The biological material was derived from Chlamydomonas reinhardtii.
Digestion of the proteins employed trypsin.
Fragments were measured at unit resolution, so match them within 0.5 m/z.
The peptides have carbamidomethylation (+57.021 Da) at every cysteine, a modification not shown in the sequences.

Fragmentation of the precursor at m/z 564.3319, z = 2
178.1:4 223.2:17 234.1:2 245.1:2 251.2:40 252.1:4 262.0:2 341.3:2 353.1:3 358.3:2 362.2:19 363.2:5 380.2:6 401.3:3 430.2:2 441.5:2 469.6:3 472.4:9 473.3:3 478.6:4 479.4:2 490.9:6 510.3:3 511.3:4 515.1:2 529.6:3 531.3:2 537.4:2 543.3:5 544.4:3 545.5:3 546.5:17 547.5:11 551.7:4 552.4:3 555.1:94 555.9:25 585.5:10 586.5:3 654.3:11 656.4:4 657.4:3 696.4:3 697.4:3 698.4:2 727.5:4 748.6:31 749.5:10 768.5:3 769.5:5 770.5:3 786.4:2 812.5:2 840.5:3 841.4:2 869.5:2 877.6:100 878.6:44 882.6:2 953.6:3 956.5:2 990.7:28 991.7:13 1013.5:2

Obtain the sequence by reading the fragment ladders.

The neutral mass calculated from the precursor m/z 564.3319 and charge 2+ is 1126.649 Da.

y series, reading in from the C-terminus, initial value water plus a proton (19.018):
y? 401.3: +382.3 = residues left unassigned
y? 472.4: +71.1 = A
y? 585.5: +113.1 = L/I
y? 748.6: +163.1 = Y
y? 877.6: +129.0 = E
y? 990.7: +113.1 = L/I
Taking the last y ion from MH+ leaves 137.0 = H

Reading the b ions from the N-terminus, with a proton (1.007) as the start:
b2 251.2: +250.2 = a gap that fits H + L/I, or S + Y (order open)
b3 380.2: +129.0 = E
b4 543.3: +163.1 = Y
b5 656.4: +113.1 = L/I
b6 727.5: +71.1 = A
b7 840.5: +113.0 = L/I
b8 953.6: +113.1 = L/I
What is left from the last b ion to MH+ less water: 156.0 = R

The matched sequence, HLEYIALLR, has a theoretical mass of 1126.650 Da. Telling L from I takes more than these masses.

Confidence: firm
Peaks accounted for: a2 223.2 | b2 251.2 | b3-H2O 362.2 | b3-H2O 13C 363.2 | b3 380.2 | y3 401.3 | y4 472.4 | y4 13C 473.3 | b4 543.3 | p-H2O²⁺ 555.1 | y5 585.5 | y5 13C 586.5 | b5 656.4 | b6 727.5 | y6 748.6 | y6 13C 749.5 | b7 840.5 | b7 13C 841.4 | y7 877.6 | y7 13C 878.6 | b8 953.6 | y8 990.7 | y8 13C 991.7